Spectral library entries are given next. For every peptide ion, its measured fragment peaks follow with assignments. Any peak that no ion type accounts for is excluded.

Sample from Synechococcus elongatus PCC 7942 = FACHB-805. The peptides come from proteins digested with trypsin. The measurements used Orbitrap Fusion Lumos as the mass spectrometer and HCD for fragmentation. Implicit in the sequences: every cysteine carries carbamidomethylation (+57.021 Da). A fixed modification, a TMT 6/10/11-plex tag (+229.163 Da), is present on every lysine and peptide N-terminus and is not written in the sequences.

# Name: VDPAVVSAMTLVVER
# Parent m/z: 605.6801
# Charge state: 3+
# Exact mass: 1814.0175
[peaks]
> (112.087, 53) = imm. R-17
> (158.092, 54) = y1-17
> (169.097, 109) = int PA
> (175.119, 288) = y1
> (185.092, 69) = int DP-28
> (187.108, 53) = int VS
> (187.145, 50) = int TL-28
> (213.087, 82) = int DP
> (215.139, 61) = int TL
> (230.171, 315) = cleaved tag
> (268.166, 66) = int PAV
> (304.162, 63) = y2
> (329.239, 59) = b1
> (403.231, 106) = y3
> (444.266, 364) = b2
> (502.299, 165) = y4
> (541.319, 146) = b3
> (584.361, 175) = a4
> (612.356, 1000) = b4
> (615.382, 161) = y5
> (683.431, 145) = a5
> (711.424, 694) = b5
> (716.431, 349) = y6
> (810.500, 52) = b6
> (847.471, 211) = y7
> (879.512, 71) = b7-18
> (918.511, 120) = y8
> (987.528, 50) = y9-18
> (1005.541, 321) = y9
> (1104.608, 85) = y10
Confidence: secure, 99%